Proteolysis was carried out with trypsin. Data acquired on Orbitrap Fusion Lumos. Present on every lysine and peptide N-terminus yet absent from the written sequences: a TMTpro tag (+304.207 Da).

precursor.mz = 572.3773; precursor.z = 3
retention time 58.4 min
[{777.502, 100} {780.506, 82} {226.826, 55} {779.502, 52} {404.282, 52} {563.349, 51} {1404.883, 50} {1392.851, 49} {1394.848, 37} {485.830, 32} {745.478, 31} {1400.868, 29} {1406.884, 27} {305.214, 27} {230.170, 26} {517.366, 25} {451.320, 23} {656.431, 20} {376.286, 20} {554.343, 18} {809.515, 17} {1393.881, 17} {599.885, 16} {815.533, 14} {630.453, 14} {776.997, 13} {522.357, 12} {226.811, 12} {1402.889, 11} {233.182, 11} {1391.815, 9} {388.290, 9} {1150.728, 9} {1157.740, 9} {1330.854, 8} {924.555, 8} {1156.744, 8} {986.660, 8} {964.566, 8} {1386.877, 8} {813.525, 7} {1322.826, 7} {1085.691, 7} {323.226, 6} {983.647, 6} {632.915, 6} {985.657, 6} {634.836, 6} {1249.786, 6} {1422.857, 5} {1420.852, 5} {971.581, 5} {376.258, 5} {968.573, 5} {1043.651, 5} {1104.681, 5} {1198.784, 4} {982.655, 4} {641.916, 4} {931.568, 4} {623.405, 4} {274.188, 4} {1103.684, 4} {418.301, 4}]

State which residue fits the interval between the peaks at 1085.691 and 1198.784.
Difference 113.093, in line with leucine or isoleucine (L/I) (residue mass 113.084).

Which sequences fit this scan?
- VILDSKK [fairly high, 90%]

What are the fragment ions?
451.320 (y1); 485.830 (y3(2+)); 1085.691 (y4); 1198.784 (y5); 599.885 (y5(2+)); 656.431 (y6(2+)); 404.282 (b1); 517.366 (b2); 630.453 (b3); 745.478 (b4); 632.915 (b6(2+)); 376.286 (a1); 305.214 (intact tag)

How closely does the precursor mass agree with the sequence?
Taking 572.3798 as the calculated m/z, the error equals -4.3 ppm.

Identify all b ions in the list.
b1, b2, b3, b4 and b6.

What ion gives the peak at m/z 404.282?
You are looking at b1 at m/z 404.282, which corresponds to the first residue (V), charge 1+.